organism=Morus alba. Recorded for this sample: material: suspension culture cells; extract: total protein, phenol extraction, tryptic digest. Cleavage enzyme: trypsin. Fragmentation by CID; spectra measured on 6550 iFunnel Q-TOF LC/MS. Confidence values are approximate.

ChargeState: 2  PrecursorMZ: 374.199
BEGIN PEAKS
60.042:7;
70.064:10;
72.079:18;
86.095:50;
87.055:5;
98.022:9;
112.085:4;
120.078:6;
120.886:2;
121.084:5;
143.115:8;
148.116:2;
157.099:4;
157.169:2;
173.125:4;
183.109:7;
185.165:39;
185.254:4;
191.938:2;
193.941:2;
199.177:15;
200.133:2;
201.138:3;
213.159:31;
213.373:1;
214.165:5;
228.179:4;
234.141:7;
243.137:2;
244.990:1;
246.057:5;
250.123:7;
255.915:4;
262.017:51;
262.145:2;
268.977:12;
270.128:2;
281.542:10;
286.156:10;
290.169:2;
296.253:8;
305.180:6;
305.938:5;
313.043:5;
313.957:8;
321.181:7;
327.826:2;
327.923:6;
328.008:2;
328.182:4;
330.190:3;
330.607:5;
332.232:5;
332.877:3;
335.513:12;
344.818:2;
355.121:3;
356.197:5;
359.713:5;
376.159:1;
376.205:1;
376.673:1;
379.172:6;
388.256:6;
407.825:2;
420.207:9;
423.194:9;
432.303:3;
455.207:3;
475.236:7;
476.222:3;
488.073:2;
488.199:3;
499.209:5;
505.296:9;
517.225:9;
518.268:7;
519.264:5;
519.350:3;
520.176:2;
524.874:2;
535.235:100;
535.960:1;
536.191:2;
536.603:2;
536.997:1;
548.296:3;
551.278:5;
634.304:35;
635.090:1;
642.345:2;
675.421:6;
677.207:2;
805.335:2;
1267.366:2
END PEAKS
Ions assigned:
234.141 → y2
305.180 → y3
420.207 → y4
535.235 → y5
634.304 → y6
213.159 → b2
328.182 → b3
517.225 → y5-18
185.165 → a2
72.079 → immonium V
86.095 → immonium L/I
214.165 → b2 isotope
ID: LVDDASK
Assignment confidence: 95%
Competing matches: none close
PTMs: none
Calculated mass: 746.3810 Da
Neutral mass: 746.383 Da